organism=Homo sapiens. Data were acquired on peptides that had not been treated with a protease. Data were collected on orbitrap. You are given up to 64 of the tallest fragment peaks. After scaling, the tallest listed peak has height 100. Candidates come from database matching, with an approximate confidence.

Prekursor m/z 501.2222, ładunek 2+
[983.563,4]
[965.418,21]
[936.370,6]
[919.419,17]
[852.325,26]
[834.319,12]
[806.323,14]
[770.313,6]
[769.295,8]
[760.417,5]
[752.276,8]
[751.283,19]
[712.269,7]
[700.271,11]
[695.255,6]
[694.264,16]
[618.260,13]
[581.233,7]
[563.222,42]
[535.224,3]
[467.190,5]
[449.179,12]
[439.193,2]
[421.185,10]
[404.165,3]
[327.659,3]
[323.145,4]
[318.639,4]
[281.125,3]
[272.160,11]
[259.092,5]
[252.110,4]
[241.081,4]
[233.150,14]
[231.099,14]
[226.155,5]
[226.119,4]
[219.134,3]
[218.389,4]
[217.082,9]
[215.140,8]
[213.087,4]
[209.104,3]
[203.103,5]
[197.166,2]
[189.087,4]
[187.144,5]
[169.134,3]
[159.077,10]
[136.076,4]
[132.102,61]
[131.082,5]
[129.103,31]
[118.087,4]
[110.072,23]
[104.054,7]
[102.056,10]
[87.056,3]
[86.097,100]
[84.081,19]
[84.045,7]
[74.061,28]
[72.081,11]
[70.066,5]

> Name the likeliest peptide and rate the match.
EEAHNMGTI (99%)

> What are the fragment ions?
132.102 is y1+; 233.150 is y2+; 259.092 is b2+; 467.190 is b4+; 581.233 is b5+; 712.269 is b6+; 769.295 is b7+; 215.140 is y2-H2O+; 272.160 is y3-H2O+; 327.659 is y6-H2O++; 241.081 is b2-H2O+; 449.179 is b4-H2O+; 563.222 is b5-H2O+; 694.264 is b6-H2O+; 751.283 is b7-H2O+; 852.325 is b8-H2O+; 102.056 is a1+; 231.099 is a2+; 439.193 is a4+; 131.082 is int(GT-CO); 159.077 is int(GT); 209.104 is int(AH); 252.110 is int(HN); 323.145 is int(AHN); 74.061 is immonium T; 84.045 is immonium E-H2O; 86.097 is immonium L/I; 87.056 is immonium N; 104.054 is immonium M; 110.072 is immonium H

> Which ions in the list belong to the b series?
b2, b4, b5, b6 and b7.

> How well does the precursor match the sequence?
The calculated m/z is 501.2215, so the error is +1.4 ppm.